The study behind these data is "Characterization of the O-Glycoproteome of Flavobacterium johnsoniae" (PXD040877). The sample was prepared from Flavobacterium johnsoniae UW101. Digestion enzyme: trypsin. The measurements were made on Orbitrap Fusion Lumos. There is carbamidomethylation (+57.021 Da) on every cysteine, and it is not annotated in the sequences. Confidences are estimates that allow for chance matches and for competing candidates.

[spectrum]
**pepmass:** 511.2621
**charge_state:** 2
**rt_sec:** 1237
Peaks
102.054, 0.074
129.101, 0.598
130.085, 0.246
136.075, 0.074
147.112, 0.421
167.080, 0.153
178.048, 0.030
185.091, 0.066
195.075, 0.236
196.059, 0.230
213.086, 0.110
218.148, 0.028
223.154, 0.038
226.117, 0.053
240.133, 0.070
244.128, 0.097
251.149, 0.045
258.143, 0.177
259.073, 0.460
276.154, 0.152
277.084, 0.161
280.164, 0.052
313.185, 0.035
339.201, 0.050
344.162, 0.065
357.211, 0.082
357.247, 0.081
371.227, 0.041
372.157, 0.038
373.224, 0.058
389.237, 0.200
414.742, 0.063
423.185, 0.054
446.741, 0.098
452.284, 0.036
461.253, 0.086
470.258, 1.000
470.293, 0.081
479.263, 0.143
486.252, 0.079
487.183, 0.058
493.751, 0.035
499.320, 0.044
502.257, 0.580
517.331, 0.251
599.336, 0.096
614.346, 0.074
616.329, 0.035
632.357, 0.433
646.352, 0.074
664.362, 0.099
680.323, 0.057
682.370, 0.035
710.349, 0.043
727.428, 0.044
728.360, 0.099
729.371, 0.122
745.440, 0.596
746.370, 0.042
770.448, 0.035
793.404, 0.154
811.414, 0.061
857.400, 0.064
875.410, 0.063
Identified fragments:
147.112  y1
276.154  y2
389.237  y3
517.331  y4
632.357  y5
745.440  y6
373.224  y6^2+
446.741  y7^2+
277.084  b2
746.370  b6
875.410  b7
129.101  y1-H2O
130.085  y1-NH3
258.143  y2-H2O
371.227  y3-H2O
499.320  y4-H2O
614.346  y5-H2O
727.428  y6-H2O
414.742  y7-CH4SO^2+
213.086  b2-CH4SO
259.073  b2-H2O
372.157  b3-H2O
487.183  b4-H2O
682.370  b6-CH4SO
728.360  b6-H2O
811.414  b7-CH4SO
857.400  b7-H2O
102.054  a1
479.263  precursor-CH4SO^2+
502.257  precursor-H2O^2+
244.128  internal-DK
357.211  internal-IDK
470.293  internal-IDKL
486.252  internal-DKLE
Putative peptide: EM(ox)IDKLEK (99%)
Modifications: oxidation on M2; Molecular formula: C43H76N10O16S; Calculated monoisotopic mass: 1020.5161 Da; Protein match: HTH cro/C1-type domain-containing protein (Fjoh_2854, A5FFZ5); Organism: Flavobacterium johnsoniae; Precursor neutral mass: 1020.510 Da